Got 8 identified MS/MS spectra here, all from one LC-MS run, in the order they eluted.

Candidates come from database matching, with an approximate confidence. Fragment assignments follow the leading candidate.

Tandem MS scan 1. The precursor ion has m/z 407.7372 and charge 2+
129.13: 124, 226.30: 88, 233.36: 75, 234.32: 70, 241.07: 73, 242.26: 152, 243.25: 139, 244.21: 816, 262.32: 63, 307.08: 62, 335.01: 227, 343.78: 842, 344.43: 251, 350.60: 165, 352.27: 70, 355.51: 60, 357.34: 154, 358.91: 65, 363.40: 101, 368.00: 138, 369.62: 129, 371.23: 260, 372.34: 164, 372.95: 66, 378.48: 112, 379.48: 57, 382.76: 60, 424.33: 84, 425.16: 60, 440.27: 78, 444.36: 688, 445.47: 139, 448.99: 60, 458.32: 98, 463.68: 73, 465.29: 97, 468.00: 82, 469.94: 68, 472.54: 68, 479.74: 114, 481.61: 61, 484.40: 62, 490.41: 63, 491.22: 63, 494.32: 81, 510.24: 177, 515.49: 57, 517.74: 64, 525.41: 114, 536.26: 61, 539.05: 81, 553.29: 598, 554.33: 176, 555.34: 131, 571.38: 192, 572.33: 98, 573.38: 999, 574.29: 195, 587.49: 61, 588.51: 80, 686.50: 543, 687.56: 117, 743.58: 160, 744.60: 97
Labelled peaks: y2 +PK at 244.21; y3 +I at 357.34; y4 +S at 444.36; y5 +E at 573.38; y6 +L at 686.50; y6(2+) at 343.78; y7 +G at 743.58; b2 +AG at 129.13; b3 +L at 242.26; b4 +E at 371.23; b5 +S at 458.32; b6 +I at 571.38; y2-H2O at 226.30; b5-H2O at 440.27; b6-H2O at 553.29; y4 iso1 at 445.47; b6-H2O iso1 at 554.33; y5 iso1 at 574.29; y6 iso1 at 687.56; y7 iso1 at 744.60
Leading candidate: AGLESIPK (99%)
Calculated mass: 813.4596 Da
Error: +0.3 ppm
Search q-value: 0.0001
Protein match: Dynein axonemal heavy chain 1 (DNAH1, A0A8V1A4F4)

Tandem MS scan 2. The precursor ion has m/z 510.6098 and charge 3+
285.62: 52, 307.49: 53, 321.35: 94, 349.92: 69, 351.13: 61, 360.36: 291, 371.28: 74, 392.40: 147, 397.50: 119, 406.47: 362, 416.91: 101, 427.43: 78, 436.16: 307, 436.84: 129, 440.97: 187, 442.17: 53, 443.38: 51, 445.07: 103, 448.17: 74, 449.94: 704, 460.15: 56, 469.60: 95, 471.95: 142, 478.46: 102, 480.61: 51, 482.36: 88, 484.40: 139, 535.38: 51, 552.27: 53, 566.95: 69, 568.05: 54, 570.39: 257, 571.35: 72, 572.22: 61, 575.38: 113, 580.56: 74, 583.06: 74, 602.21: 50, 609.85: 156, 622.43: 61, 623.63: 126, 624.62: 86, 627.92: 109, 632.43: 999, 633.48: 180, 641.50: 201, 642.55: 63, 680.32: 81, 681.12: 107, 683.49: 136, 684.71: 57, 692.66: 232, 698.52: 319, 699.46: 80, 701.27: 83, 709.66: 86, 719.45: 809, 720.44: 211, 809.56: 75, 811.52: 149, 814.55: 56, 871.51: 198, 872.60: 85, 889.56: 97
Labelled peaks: y5 at 575.38; y6 +G at 632.43; y7 +S at 719.45; y7(2+) at 360.36; y8(2+) +L at 416.91; y9 +G at 889.56; y12(2+) +QAA at 580.56; b5 at 570.39; b6 +A at 641.50; b6(2+) at 321.35; b7 +G at 698.52; b7(2+) at 349.92; b8 +L at 811.52; b8(2+) at 406.47; b9(2+) +S at 449.94; b10(2+) +G at 478.46; y8-H2O at 814.55; b4-NH3 at 482.36; b8-H2O(2+) at 397.50; b9-H2O(2+) at 440.97; b14-H2O(2+) at 683.49; b13(2+) or y13-H2O(2+) at 627.92; b14(2+) or y14-H2O(2+) at 692.66; y6 iso1 at 633.48; b6 iso1 at 642.55; b7 iso1 at 699.46; y7 iso1 at 720.44
Leading candidate: KELQAAGLSGDALEK (99%)
Calculated mass: 1528.8097 Da
Error: -1.4 ppm
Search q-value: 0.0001

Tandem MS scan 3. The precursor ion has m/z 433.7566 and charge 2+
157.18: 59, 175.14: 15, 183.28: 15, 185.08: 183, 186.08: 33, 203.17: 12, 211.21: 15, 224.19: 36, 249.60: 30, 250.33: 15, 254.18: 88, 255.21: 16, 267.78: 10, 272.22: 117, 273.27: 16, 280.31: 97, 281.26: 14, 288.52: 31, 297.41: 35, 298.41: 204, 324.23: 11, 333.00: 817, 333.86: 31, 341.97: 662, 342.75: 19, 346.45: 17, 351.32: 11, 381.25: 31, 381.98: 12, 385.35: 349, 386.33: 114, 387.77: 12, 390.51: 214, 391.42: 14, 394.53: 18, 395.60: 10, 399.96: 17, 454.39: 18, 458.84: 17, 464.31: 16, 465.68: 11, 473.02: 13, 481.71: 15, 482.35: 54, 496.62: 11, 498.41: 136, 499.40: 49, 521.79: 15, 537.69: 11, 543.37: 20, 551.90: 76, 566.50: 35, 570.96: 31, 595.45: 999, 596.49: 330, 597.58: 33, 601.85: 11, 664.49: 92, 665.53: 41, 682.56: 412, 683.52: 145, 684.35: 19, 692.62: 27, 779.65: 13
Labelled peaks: y3 +PLR at 385.35; y4 +L at 498.41; y5 +P at 595.45; y5(2+) at 298.41; y6 +S at 682.56; y6(2+) at 341.97; y7(2+) +P at 390.51; b2 +SP at 185.08; b3 +S at 272.22; b5 +PL at 482.35; b7 +PL at 692.62; y6-H2O(2+) at 333.00; b3-H2O at 254.18; y6-H2O or a7 at 664.49; y3 iso1 at 386.33; y4 iso1 at 499.40; y5 iso1 at 596.49; y6 iso1 at 683.52
Leading candidate: SPSPLPLR (99%)
Calculated mass: 865.5022 Da
Error: -4.0 ppm
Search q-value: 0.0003
Protein match: Mitochondria-eating protein (SPATA18, E1BW58)

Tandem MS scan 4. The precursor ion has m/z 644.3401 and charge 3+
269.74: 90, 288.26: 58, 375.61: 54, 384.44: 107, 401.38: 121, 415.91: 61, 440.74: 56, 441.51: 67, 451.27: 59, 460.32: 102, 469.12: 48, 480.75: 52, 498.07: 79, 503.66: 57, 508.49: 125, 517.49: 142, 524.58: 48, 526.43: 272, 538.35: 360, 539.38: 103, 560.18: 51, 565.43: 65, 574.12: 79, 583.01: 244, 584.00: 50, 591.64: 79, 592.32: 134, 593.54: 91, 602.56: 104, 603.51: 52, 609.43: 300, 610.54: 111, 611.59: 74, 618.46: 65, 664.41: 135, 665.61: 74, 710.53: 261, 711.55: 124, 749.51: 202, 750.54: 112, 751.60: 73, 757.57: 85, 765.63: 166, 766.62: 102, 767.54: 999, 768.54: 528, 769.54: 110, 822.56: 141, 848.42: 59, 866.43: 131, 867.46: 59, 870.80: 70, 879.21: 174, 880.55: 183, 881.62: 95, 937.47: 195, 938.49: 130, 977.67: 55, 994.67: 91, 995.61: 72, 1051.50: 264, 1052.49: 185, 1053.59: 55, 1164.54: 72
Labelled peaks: y2 +LR at 288.26; y3 +L at 401.38; y4 +H at 538.35; y4(2+) at 269.74; y5 +A at 609.43; y6 +T at 710.53; y7 +G at 767.54; y8 +L at 880.55; y9 +N at 994.67; y9(2+) at 498.07; b6 at 664.41; b8 +TT at 866.43; b9 +A at 937.47; b10 +N at 1051.50; b10(2+) at 526.43; b11 +L at 1164.54; b11(2+) at 583.01; b16(2+) at 822.56; b17(2+) +L at 879.21; y5-NH3 at 592.32; y7-H2O at 749.51; b8-H2O at 848.42; b10-H2O(2+) at 517.49; b12-H2O(2+) at 602.56; b9-H2O(2+) or y13-H2O(3+) at 460.32; y4 iso1 at 539.38; y5 iso1 at 610.54; y6 iso1 at 711.55; y7-H2O iso1 at 750.54; y7 iso1 at 768.54; b8 iso1 at 867.46; y8 iso1 at 881.62; b9 iso1 at 938.49; y9 iso1 at 995.61; b10 iso1 at 1052.49
Leading candidate: AGSRYETTANLGTAHLLR (99%)
Calculated mass: 1930.0021 Da
Error: -1.9 ppm
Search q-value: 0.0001

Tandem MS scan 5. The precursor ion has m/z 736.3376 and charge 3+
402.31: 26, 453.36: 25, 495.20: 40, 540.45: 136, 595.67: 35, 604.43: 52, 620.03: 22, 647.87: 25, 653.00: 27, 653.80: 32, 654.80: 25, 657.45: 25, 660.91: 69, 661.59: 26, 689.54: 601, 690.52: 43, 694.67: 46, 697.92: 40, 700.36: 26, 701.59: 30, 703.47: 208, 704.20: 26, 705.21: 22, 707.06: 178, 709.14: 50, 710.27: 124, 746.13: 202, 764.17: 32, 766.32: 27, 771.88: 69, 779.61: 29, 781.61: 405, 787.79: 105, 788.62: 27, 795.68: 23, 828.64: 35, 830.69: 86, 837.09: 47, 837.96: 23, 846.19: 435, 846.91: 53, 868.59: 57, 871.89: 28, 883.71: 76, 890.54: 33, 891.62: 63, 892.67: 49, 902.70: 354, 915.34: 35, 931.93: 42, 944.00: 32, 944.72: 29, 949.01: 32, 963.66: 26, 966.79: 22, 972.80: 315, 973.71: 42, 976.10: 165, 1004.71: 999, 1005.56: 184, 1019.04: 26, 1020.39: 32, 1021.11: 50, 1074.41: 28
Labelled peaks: y3 +C(cam)C(cam)R at 495.20; y5 +RD at 766.32; y8(2+) +PSE at 540.45; y11(2+) +GLQ at 689.54; y12(2+) +L at 746.13; y13(2+) +A at 781.61; y14(2+) +E at 846.19; y15(2+) +L at 902.70; y16(2+) +M(ox) at 976.10; y17(2+) +G at 1004.71; b8 at 830.69
Leading candidate: AQGM(ox)LEALGLQPSERDC(cam)C(cam)R (99%)
Calculated mass: 2205.9929 Da
Error: -0.9 ppm
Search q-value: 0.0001
Protein match: hexokinase (HK3, A0A8V0Y5M6)

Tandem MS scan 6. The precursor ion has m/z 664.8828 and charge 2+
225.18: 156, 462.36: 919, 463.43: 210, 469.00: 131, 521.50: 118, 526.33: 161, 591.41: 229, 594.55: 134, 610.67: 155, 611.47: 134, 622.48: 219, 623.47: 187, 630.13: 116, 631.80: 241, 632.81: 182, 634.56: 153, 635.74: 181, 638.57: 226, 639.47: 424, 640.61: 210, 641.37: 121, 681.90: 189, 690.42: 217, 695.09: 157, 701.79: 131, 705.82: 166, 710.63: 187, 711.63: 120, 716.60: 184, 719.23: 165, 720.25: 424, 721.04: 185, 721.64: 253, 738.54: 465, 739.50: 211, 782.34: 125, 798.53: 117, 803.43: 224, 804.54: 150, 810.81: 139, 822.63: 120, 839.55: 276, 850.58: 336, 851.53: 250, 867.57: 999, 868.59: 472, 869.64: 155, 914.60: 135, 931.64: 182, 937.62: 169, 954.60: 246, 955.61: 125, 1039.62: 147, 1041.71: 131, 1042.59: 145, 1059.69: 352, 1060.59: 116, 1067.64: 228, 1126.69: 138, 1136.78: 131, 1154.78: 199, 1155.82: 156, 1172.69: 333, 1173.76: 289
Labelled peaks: y4 at 462.36; y5 +E at 591.41; y6 +V at 690.42; y7 +L at 803.43; y8 +Q at 931.64; y9 +Q at 1059.69; y10 +L at 1172.69; b4 at 526.33; b5 +L at 639.47; b6 +V at 738.54; b7 +E at 867.57; b8 +S at 954.60; b9 +L at 1067.64; b10 +S at 1154.78; y8-NH3 at 914.60; y9-NH3 at 1042.59; b5-NH3 at 622.48; b7-NH3 at 850.58; b8-NH3 at 937.62; b10-H2O at 1136.78; a7 at 839.55; a10 at 1126.69; y4 iso1 at 463.43; b5 iso1 at 640.61; b6 iso1 at 739.50; y7 iso1 at 804.54; b7 iso1 at 868.59; b8 iso1 at 955.61; y9 iso1 at 1060.59; b10 iso1 at 1155.82; y10 iso1 at 1173.76
Leading candidate: RLQQLVESLSR (99%)
Calculated mass: 1327.7572 Da
Error: -4.6 ppm
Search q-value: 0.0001
Protein match: Calaxin (EFCAB1, A0A8V0XEJ2)

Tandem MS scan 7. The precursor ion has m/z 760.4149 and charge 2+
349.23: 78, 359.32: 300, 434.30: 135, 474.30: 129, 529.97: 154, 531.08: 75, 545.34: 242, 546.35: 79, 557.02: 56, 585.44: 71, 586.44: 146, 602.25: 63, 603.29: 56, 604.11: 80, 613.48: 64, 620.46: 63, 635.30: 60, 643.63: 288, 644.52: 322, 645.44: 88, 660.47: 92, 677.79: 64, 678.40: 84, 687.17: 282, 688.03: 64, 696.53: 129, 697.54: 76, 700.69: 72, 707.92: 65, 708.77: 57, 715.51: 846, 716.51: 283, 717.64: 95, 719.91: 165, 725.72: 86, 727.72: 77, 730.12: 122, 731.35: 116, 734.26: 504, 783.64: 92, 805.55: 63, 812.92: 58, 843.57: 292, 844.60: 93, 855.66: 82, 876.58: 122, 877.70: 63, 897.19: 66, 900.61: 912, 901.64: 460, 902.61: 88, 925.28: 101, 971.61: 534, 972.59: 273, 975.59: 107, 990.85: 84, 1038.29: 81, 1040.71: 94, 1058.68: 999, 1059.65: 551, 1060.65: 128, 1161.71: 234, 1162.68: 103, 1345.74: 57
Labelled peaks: y3 +AIR at 359.32; y4 +D at 474.30; y5 +A at 545.34; y6 +V at 644.52; y7 +A at 715.51; y8 +K at 843.57; y9 +G at 900.61; y10 +A at 971.61; y11 +S at 1058.68; y11(2+) at 529.97; y12(2+) +I at 586.44; y13(2+) +N at 643.63; y14(2+) +S at 687.17; b3 +FSN at 349.23; b6 +ISA at 620.46; b8 +GK at 805.55; b9 +A at 876.58; b10 +V at 975.59; b12 +AD at 1161.71; b14 +AI at 1345.74; y11-H2O at 1040.71; b6-H2O at 602.25; b7-NH3 at 660.47; a4 at 434.30; y5 iso1 at 546.35; y6 iso1 at 645.44; y7 iso1 at 716.51; y8 iso1 at 844.60; b9 iso1 at 877.70; y9 iso1 at 901.64; y10 iso1 at 972.59; y11 iso1 at 1059.65; b12 iso1 at 1162.68
Leading candidate: FSNISAGKAVADAIR (99%)
Calculated mass: 1518.8154 Da
Error: -0.1 ppm
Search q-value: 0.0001

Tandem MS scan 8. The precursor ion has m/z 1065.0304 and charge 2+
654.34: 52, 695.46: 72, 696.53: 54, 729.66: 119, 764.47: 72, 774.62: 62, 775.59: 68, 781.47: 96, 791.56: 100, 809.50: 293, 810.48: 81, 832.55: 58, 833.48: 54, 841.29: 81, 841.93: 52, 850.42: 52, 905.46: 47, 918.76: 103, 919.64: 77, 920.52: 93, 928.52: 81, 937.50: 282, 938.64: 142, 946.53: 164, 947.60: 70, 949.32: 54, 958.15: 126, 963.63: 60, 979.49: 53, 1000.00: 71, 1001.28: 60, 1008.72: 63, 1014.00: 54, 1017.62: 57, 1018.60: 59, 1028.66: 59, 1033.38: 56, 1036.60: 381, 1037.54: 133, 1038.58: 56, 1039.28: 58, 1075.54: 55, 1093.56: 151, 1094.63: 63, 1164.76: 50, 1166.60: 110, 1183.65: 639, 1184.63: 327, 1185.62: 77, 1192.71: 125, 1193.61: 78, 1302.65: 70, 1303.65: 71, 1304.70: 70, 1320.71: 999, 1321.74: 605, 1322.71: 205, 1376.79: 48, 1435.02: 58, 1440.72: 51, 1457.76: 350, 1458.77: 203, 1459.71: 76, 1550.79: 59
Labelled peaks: y6 at 695.46; y8 +QN at 937.50; y9 +V at 1036.60; y10 +F at 1183.65; y11 +H at 1320.71; y12 +H at 1457.76; y12(2+) at 729.66; y16(2+) at 958.15; y17(2+) +T at 1008.72; b8 at 946.53; b9 +F at 1093.56; b10 +V at 1192.71; y8-NH3 at 920.52; y9-H2O at 1018.60; y10-NH3 at 1166.60; y12-NH3 at 1440.72; b6-H2O at 654.34; b7-H2O at 791.56; b8-H2O at 928.52; b9-H2O at 1075.54; a7 at 781.47; y7 or b7 at 809.50; y8 iso1 at 938.64; b8 iso1 at 947.60; y9 iso1 at 1037.54; b9 iso1 at 1094.63; y10 iso1 at 1184.63; b10 iso1 at 1193.61; y11 iso1 at 1321.74; y12 iso1 at 1458.77
Leading candidate: ITSEQLHHFVQNNFTSAR (99%)
Calculated mass: 2128.0450 Da
Error: +0.6 ppm
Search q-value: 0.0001

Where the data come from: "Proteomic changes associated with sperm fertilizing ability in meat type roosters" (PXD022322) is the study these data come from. Sample species: Gallus gallus. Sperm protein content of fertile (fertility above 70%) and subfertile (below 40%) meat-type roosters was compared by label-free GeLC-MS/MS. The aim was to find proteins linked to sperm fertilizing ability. Experimental condition: material: spermatozoa. The protease used was trypsin. Tandem mass spectra were obtained on LTQ Orbitrap Velos. Expect fragment mass errors of up to 0.5 m/z.